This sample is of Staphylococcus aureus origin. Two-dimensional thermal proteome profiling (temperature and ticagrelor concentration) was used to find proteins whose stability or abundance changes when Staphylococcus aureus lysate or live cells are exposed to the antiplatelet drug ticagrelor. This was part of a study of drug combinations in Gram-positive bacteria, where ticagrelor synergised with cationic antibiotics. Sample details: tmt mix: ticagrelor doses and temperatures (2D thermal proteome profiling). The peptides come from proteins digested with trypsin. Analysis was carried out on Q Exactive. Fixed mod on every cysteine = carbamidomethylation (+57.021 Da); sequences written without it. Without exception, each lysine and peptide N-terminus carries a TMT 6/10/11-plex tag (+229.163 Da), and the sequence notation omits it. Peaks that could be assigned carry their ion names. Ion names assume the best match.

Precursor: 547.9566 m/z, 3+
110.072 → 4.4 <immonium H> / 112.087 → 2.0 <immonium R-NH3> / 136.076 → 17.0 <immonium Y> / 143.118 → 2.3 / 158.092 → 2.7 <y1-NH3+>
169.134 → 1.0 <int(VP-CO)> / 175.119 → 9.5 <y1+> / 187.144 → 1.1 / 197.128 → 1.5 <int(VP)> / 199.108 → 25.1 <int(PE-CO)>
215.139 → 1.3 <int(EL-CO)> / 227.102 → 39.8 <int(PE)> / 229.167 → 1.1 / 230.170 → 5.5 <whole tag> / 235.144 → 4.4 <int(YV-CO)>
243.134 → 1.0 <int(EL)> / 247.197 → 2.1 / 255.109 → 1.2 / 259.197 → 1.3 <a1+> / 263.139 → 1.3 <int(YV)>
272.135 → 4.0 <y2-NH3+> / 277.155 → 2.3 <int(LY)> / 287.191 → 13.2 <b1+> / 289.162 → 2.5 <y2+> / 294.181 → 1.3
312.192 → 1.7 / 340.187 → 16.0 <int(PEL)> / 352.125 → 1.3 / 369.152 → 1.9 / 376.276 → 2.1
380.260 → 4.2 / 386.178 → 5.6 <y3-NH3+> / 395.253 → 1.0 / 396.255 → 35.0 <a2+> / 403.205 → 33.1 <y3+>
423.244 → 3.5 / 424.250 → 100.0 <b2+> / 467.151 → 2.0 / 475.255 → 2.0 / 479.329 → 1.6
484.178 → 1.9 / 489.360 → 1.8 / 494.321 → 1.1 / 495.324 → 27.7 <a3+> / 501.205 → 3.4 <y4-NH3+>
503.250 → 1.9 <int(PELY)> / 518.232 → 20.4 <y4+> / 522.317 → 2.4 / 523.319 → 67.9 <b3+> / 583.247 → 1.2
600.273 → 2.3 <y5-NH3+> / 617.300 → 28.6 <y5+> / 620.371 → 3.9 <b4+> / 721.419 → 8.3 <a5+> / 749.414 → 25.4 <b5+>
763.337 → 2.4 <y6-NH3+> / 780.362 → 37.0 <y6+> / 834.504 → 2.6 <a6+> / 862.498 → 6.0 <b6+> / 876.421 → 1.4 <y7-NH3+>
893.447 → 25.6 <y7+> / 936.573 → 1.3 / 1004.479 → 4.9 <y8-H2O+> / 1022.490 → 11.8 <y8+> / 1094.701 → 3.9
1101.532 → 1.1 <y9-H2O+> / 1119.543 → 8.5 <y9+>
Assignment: GHVPELYVDNNR (0.99)
Modified residues: only the fixed ones
Elemental formula: C69[13C]4H113N20[15N]O22
Calculated mass: 1640.8474 Da
Precursor error: +0.4 ppm
Cleavages seen: 11 of 11
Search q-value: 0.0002
Order not fixed by the main ion series: none